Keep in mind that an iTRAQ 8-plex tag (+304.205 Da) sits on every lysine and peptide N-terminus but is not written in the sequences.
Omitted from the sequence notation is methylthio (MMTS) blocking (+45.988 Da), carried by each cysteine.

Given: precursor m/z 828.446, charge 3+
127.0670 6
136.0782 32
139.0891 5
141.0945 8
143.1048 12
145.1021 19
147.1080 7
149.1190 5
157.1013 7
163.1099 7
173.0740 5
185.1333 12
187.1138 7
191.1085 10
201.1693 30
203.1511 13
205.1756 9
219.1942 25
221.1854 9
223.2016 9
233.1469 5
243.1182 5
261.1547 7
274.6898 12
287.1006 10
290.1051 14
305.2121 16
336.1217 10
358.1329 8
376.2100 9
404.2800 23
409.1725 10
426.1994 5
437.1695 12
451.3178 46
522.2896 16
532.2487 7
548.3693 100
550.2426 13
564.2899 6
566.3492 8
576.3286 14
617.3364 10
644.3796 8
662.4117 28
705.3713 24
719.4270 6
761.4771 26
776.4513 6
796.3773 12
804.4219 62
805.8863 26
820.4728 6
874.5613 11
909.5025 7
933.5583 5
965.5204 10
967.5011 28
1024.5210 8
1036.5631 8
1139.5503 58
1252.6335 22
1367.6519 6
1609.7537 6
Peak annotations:
y(1) +K: 451.3178
y(2) +D: 566.3492
y(6): 965.5204
y(7) +A: 1036.5631
b(4): 719.4270
b(5) +T: 820.4728
b(6) +L: 933.5583
y(9)-17^2: 617.3364
tag ion: 305.2121
Possible sequences:
1) TALETLGNETLAGENVDK [high]
Modified residues: only the fixed ones | Formula: C92[13C]14H179N27[15N]2O38 | Bonds covered: 7 of 17 | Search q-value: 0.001 | Protein match: DHHA1 domain-containing protein (LLUT_LOCUS33672, A0AAV1YF05) | Protein positions: 92-109 | Precursor neutral mass: 2482.316 Da

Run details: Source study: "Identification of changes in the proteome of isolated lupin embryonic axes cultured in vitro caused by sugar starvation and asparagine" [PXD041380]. Species in the dataset: Lupinus albus and Lupinus mutabilis. Sample conditions: material: embryonic axes; time: 96 h in vitro culture; medium: Heller medium. For digestion, trypsin was used. The instrument used was Q Exactive.